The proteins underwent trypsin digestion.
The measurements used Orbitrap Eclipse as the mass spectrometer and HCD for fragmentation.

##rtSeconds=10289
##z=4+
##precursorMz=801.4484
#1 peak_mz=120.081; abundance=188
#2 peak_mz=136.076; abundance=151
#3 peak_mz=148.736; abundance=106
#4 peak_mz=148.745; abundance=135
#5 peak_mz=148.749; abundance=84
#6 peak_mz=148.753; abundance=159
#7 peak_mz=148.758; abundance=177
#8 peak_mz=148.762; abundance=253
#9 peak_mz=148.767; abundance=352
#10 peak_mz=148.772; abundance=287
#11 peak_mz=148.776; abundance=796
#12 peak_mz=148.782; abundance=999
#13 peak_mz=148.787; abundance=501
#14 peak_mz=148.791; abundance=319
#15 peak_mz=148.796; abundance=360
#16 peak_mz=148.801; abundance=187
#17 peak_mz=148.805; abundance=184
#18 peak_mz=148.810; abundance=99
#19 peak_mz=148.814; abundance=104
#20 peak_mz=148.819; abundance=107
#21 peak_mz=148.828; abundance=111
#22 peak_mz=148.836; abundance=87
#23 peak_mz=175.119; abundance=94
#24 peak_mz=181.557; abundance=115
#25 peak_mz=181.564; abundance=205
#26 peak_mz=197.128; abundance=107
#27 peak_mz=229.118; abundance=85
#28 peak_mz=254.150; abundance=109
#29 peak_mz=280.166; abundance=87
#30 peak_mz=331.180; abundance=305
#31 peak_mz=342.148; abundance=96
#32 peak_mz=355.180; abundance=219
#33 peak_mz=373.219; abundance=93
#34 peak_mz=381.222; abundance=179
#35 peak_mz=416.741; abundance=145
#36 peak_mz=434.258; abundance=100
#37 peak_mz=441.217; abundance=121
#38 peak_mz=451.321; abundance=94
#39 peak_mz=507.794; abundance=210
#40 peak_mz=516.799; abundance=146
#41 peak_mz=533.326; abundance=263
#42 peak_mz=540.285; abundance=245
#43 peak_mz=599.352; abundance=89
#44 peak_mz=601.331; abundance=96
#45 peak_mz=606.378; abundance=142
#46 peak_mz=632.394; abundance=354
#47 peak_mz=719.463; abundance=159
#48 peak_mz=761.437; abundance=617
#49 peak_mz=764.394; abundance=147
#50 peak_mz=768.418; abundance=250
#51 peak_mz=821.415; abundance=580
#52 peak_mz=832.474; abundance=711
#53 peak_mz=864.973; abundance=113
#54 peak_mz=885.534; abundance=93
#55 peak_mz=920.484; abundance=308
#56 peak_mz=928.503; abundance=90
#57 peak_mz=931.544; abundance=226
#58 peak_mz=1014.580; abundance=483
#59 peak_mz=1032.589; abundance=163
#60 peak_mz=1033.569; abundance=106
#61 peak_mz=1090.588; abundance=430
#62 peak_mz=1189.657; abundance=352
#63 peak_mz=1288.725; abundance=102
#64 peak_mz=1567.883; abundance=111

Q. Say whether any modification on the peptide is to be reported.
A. Yes. What should be reported: a TMTpro tag on the N-terminus and oxidation on M14.

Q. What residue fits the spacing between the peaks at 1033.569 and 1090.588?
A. Subtraction gives 57.019, which matches the residue mass of glycine (G) (57.021).

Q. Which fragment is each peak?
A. 136.076 Imm-Y | 175.119 y1 | 342.148 int. PPM(ox) | 373.219 y3 | 434.258 b1 | 441.217 int. PPM(ox)V | 533.326 b2 | 540.285 int. PPM(ox)VV | 601.331 y5 | 632.394 b3 | 761.437 b4 | 764.394 y6 | 821.415 y7 | 832.474 b5 | 864.973 y16++ | 920.484 y8 | 931.544 b6 | 1014.580 b7-H2O | 1032.589 b7 | 1033.569 y9 | 1090.588 y10 | 1189.657 y11 | 1288.725 y12 | 1567.883 y15-CH4SO

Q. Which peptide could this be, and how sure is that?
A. (tmtpro)-EVVEAVTIVETPPM(ox)VVVGIVGYVETPR 0.95